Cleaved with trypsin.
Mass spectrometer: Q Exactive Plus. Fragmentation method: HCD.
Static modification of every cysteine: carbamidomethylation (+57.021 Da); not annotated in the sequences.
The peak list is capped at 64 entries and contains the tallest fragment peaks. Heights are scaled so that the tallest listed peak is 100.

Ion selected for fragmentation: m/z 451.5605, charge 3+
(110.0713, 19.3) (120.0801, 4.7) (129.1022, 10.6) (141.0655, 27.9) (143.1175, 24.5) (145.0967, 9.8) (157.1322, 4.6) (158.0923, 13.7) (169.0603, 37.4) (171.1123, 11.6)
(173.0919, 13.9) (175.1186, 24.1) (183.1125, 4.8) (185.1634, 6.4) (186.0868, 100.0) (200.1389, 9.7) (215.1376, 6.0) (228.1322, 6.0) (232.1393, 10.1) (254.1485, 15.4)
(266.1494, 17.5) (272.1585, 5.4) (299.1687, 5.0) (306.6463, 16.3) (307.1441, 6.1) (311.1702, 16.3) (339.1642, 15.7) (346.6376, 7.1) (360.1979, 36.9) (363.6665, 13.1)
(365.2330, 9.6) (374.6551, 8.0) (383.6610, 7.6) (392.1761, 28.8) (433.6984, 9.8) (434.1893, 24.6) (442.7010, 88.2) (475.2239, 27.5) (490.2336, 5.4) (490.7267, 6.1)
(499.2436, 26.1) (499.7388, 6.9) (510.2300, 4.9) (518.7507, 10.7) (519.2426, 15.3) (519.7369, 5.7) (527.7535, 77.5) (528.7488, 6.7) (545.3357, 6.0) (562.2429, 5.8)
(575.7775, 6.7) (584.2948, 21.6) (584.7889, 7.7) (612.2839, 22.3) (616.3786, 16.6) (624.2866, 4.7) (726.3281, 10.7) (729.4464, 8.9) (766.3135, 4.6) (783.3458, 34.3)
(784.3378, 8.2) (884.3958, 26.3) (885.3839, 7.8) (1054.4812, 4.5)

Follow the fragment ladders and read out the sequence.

The precursor ion (m/z 451.5605, charge 3+) has a neutral mass of 1351.660 Da.

In the y series, reading runs from the C-terminus and begins at water plus a proton (19.018):
y1 175.1186: +156.1008 = R
y2 232.1393: +57.0207 = G
y3 360.1979: +128.0586 = Q
y4 475.2239: +115.0260 = D
y5 612.2839: +137.0600 = H
y6 726.3281: +114.0442 = N
y7 783.3458: +57.0177 = G
y8 884.3958: +101.0500 = T
What is left from the last y ion to MH+: 468.27 = a gap that this step does not resolve

b-ion series, N-terminus onward, starting at 1.007 (a proton):
b2 186.0868: +185.0795 = a gap consistent with A + N, or G + Q
b3 299.1687: +113.0819 = L/I

Given the precursor mass, the b ion at 299.1687 and the y ion at 884.3958 break bonds that are 170.11 apart: a gap consistent with A + V, or G + L/I

Putting the steps together: {185.0795}L{170.11}TGNHDQGR. This is not a full sequence. Read L as L or I.

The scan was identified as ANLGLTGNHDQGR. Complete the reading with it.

Gap 185.0795 -> AN (185.080)
Gap 170.11 -> GL (170.106)
Total: 1351.659 Da calculated, 1351.660 Da from the precursor.

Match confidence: 0.99
Explained peaks:
m/z 175.12: y1
m/z 232.14: y2
m/z 360.20: y3
m/z 475.22: y4
m/z 612.28: y5
m/z 306.65: y5 2+
m/z 726.33: y6
m/z 363.67: y6 2+
m/z 783.35: y7
m/z 392.18: y7 2+
m/z 884.40: y8
m/z 442.70: y8 2+
m/z 499.24: y9 2+
m/z 527.75: y10 2+
m/z 584.29: y11 2+
m/z 186.09: b2
m/z 299.17: b3
m/z 766.31: y7-NH3
m/z 383.66: y7-NH3 2+
m/z 433.70: y8-H2O 2+
m/z 434.19: y8-NH3 2+
m/z 490.23: y9-H2O 2+
m/z 490.73: y9-NH3 2+
m/z 518.75: y10-H2O 2+
m/z 519.24: y10-NH3 2+
m/z 575.78: y11-NH3 2+
m/z 169.06: b2-NH3
m/z 339.16: b4-NH3
m/z 158.09: a2
m/z 143.12: LG-CO internal
m/z 171.11: LG internal
m/z 200.14: NL-CO internal
m/z 215.14: LT internal
m/z 228.13: NL internal
m/z 254.15: GLT-H2O internal
m/z 272.16: GLT internal
m/z 110.07: imm H